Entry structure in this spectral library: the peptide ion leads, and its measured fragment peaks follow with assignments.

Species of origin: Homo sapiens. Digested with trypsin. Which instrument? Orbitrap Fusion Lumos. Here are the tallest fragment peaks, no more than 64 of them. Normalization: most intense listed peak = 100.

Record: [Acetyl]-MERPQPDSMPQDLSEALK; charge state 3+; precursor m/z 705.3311
[159.091] 48
[175.118] 26
[178.191] 10
[185.164] 17
[187.107] 14
[213.158] 9
[215.102] 9
[226.117] 14
[230.077] 14
[235.143] 12
[249.159] 16
[256.144] 58
[263.138] 16
[282.110] 10 = internal PDS-H2O
[284.139] 64
[300.119] 9 = internal PDS
[329.147] 11
[341.147] 9 = internal QPD
[378.166] 20
[393.140] 24
[412.198] 27
[444.173] 28
[447.186] 11
[456.290] 13
[459.200] 13 = b3
[498.225] 9
[500.768] 41 = y9^2+
[547.311] 10 = y5
[579.239] 12
[589.785] 9
[590.776] 11
[591.258] 9
[599.285] 10
[599.790] 12
[607.236] 14
[613.304] 9
[613.813] 12
[669.326] 10
[684.313] 43 = b5
[715.815] 10
[775.421] 22 = y7
[781.353] 13
[814.481] 11
[882.431] 10
[896.393] 33 = b7
[903.476] 12 = y8
[911.529] 100
[913.411] 10
[965.416] 25 = b8-H2O
[983.425] 41 = b8
[998.562] 88
[1000.530] 80 = y9
[1011.479] 22
[1032.011] 11
[1068.520] 28
[1086.466] 32 = a9
[1087.483] 10
[1109.589] 33
[1114.458] 27 = b9
[1126.617] 58
[1179.550] 14
[1197.564] 30
[1225.605] 38
[1312.679] 9
Confidence: 99%

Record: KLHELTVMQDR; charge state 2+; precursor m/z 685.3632
[127.979] 6
[129.102] 25
[131.449] 6
[135.993] 5
[159.092] 7
[168.701] 7
[175.118] 31 = y1
[178.216] 44
[203.539] 7
[221.642] 7
[244.166] 9
[251.150] 14 = internal LH
[267.108] 26 = internal HE
[312.456] 7
[361.234] 13 = b3-H2O
[379.243] 13 = b3
[380.193] 13 = internal LHE
[432.811] 7
[508.287] 11 = b4
[549.251] 15
[564.776] 100 = y9^2+
[572.865] 13
[621.296] 14
[648.312] 18 = y5
[676.363] 9 = precursor-H2O^2+
[676.859] 10 = precursor-H2O^2+ M+1
[749.361] 43 = y6
[841.518] 16
[862.443] 83 = y7
[912.538] 9
[991.485] 90 = y8
[1128.536] 37 = y9
[1241.629] 20 = y10
[1347.111] 8
Confidence: 99%

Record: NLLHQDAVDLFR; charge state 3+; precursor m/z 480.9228
[126.055] 5
[129.102] 21
[130.086] 14
[136.075] 4
[147.112] 19
[167.117] 4
[171.112] 10
[175.118] 6 = y1
[183.112] 3
[186.123] 10
[187.107] 3
[195.112] 6
[199.107] 12
[200.139] 16 = a2
[201.123] 3
[204.134] 34
[237.123] 4
[251.150] 9
[296.160] 5
[305.160] 3 = y2-NH3
[317.218] 56
[322.187] 6 = y2
[344.159] 6
[350.134] 5
[362.171] 4
[432.244] 9
[432.726] 65
[435.271] 16 = y3
[451.181] 5
[459.225] 4
[472.247] 5
[502.234] 4
[503.282] 15
[530.253] 8
[548.235] 25
[550.298] 35 = y4
[550.778] 8 = y9^2+
[599.286] 5
[607.320] 4 = y10^2+
[627.278] 4
[633.323] 4
[645.287] 65
[649.366] 10 = y5
[661.319] 7
[666.344] 33
[687.310] 4
[720.402] 5 = y6
[721.370] 5
[730.375] 8
[733.363] 4
[749.383] 3
[758.361] 8
[767.392] 47
[775.373] 3 = b7-NH3
[776.391] 4
[777.378] 7
[792.397] 7 = b7
[815.394] 5
[833.402] 7
[835.430] 7 = y7
[846.432] 7
[864.443] 100
[946.464] 3 = y8-NH3
[963.485] 13 = y8
Confidence: 99%